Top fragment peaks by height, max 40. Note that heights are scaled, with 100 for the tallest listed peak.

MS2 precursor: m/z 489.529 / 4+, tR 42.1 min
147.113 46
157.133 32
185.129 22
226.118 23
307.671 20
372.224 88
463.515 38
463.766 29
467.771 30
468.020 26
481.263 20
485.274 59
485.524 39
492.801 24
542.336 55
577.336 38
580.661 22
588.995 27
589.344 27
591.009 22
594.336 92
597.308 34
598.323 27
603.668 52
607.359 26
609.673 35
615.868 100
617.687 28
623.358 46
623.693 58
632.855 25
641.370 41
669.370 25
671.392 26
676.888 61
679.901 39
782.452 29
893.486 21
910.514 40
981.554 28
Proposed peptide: SPRQQQFLDRVRSPLK
Reliability: high, 90%
Calculated mass: 1954.0861 Da
Matched intensity: 43%
Species: Homo sapiens
Stretches of unproven order: R3-Q5, L8-L15
Identified fragments: y1 at 147.113, y15^4+ at 467.771, y15^4+ M+1 at 468.020, precursor-NH3^4+ at 485.274, precursor-NH3^4+ M+1 at 485.524, y9^2+ at 542.336, y14^3+ at 591.009, b5 at 597.308, b15^3+ at 603.668, y10-NH3^2+ at 607.359, y10^2+ at 615.868, y15^3+ at 623.358, y15^3+ M+1 at 623.693, y11-NH3^2+ at 671.392, y11^2+ at 679.901

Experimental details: Taxon: Homo sapiens. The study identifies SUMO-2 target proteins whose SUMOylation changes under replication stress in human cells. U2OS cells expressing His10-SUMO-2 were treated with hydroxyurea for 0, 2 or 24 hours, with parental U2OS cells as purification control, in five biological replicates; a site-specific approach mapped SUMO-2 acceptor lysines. The digest was prepared with trypsin. Fragmented using HCD.